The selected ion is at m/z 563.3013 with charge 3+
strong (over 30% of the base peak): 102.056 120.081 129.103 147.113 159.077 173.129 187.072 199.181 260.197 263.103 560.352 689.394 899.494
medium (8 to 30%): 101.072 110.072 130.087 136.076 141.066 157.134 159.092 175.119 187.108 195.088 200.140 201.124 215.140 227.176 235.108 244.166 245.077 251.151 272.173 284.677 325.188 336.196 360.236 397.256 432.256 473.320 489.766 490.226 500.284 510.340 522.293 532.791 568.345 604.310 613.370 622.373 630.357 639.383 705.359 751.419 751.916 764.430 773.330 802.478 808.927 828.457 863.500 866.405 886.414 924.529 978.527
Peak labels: nothing assigned
Leading candidate: unassigned

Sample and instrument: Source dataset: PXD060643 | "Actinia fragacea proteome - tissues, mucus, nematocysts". Sample from Actinia fragacea. Sample conditions: extract: SDT buffer protein extract, trypsin digest. Cleaved with trypsin. Mass spectrometer Q Exactive HF, fragmentation HCD.